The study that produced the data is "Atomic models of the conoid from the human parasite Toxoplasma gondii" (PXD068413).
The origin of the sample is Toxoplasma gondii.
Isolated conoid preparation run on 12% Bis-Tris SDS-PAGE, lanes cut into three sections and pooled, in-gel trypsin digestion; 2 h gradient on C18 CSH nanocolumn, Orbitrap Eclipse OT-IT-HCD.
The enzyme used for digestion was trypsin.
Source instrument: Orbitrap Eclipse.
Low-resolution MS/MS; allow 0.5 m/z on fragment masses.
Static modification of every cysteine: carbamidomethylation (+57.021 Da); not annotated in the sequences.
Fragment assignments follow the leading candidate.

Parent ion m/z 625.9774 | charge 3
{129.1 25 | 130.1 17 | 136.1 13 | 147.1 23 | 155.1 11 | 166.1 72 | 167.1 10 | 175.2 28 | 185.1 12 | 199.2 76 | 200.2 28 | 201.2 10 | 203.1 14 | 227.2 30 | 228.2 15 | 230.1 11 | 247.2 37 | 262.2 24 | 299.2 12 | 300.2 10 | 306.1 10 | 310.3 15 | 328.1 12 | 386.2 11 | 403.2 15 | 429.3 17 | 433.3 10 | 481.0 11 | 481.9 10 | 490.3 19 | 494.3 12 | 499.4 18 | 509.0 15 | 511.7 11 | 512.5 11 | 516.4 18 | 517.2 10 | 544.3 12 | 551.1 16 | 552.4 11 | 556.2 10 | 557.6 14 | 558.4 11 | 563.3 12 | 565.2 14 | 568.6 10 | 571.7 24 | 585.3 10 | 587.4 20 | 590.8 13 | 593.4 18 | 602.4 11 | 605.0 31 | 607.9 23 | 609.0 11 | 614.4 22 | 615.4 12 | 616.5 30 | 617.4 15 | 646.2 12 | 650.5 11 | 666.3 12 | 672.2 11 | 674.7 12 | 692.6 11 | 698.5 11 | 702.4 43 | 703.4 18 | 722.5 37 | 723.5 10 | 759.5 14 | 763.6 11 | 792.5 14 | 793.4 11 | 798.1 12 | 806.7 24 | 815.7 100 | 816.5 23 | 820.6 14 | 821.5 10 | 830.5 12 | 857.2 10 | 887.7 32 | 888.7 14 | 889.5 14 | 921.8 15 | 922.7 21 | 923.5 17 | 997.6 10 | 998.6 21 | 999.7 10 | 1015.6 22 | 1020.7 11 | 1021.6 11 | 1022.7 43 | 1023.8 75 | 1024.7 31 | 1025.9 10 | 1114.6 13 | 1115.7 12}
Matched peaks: y1 at 147.1 | y2 at 262.2 | y4 at 490.3 | y6 at 702.4 | y7 at 830.5 | y8 at 887.7 | y9 at 1015.6 | y10 at 1114.6 | y11(2+) at 614.4 | y12(2+) at 672.2 | y13(2+) at 722.5 | y14(2+) at 815.7 | b2 at 247.2 | b3 at 433.3 | y6 13C at 703.4 | y8 13C at 888.7 | y10 13C at 1115.7
Best match: VM(ox)WTDLVQGKPDVEDK
Conf.: 99%
Mods: oxidation on M2 | Theoretical neutral mass: 1874.9084 Da | Mass error: +1.0 ppm | Explained intensity: 24% | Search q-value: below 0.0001 | Protein: Myosin heavy chain, putative (TGME49_258060, A0A125YSN0) | Location: 87-102 | Organism: Toxoplasma gondii | Neutral mass: 1874.910 Da | Stretches of unproven order: V1-M2, P11-D12, V13-E14